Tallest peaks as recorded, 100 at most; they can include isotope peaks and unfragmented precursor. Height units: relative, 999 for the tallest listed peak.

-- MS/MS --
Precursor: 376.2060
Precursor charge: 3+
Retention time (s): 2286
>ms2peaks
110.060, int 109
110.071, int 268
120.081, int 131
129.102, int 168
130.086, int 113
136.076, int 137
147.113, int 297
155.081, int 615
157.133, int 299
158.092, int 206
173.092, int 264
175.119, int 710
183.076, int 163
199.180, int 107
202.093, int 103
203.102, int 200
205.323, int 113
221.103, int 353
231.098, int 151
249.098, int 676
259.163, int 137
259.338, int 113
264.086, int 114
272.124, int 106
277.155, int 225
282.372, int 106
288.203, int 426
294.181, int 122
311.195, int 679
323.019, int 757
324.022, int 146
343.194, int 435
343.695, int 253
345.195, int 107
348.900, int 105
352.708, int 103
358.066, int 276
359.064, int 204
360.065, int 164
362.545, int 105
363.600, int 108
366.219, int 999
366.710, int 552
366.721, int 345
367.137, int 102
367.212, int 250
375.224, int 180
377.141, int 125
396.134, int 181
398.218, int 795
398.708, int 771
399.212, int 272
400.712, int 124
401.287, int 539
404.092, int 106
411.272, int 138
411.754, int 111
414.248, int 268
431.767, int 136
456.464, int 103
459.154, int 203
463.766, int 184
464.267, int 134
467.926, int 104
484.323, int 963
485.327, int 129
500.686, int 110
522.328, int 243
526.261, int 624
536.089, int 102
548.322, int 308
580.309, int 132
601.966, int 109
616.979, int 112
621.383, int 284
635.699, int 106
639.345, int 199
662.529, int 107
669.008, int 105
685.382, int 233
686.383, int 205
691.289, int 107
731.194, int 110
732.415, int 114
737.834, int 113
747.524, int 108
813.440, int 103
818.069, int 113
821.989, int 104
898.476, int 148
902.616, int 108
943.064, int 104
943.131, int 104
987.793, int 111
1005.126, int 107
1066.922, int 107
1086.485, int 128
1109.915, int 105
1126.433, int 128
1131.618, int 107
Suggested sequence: EAIQHM[+15.9949]IIR
Conf.: 0.80
Not ruled out: EAIQHM[+15.9949]LIR (prob. 0.20)
Peak identities, taking the likeliest candidate: 110.07: imm(H) | 158.09: y1-NH3 | 173.09: a2 | 175.12: y1 | 183.08: b2-H2O | 288.20: y2 | 311.20: y5-CH4SO^2 | 343.19: y5^2 | 343.70: y5^2+i | 398.71: y6-NH3^2 | 399.21: y6-NH3^2+i | 401.29: y3 | 431.77: y7-CH4SO^2 | 463.77: y7^2 | 464.27: y7^2+i | 484.32: y4-CH4SO | 485.33: y4-CH4SO+i | 548.32: y4 | 621.38: y5-CH4SO | 685.38: y5 | 686.38: y5+i | 813.44: y6

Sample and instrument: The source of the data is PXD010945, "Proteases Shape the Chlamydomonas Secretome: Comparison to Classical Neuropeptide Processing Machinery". The biological material was derived from Chlamydomonas reinhardtii. Protease: trypsin. Acquisition instrument: Orbitrap Fusion.